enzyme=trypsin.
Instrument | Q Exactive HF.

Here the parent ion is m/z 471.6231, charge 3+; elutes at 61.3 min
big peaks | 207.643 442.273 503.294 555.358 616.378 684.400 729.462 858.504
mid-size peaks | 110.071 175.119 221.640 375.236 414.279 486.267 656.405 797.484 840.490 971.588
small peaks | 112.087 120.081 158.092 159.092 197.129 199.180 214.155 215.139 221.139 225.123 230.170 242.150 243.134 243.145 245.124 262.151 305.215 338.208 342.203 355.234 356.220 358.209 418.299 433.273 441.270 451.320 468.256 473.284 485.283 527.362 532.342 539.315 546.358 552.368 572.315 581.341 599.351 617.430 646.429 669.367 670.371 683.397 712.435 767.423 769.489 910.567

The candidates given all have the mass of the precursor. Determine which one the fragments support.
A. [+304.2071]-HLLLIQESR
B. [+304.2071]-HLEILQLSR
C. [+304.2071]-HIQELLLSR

B, which is [+304.2071]-HLEILQLSR. b and y ions with a match: 7 for A, 14 for B and 8 for C.

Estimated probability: 99%
Fragment ions: 175.119 y1, 262.151 y2, 375.236 y3, 503.294 y4, 616.378 y5, 729.462 y6, 858.504 y7, 971.588 y8, 442.273 b1, 221.640 b1(2+), 555.358 b2, 684.400 b3, 797.484 b4, 910.567 b5, 158.092 y1-NH3, 245.124 y2-NH3, 358.209 y3-NH3, 485.283 y4-H2O, 486.267 y4-NH3, 243.145 y4-H2O(2+), 599.351 y5-NH3, 712.435 y6-NH3, 840.490 y7-H2O, 414.279 a1, 527.362 a2, 656.405 a3, 769.489 a4, 214.155 LQ-CO internal, 215.139 LE-CO internal, 225.123 LE-H2O internal, 242.150 LQ internal, 243.134 LE internal, 338.208 LEI-H2O internal, 355.234 ILQ internal, 356.220 LEI internal, 110.071 H immonium, 112.087 R-NH3 immonium, 305.215 cleaved tag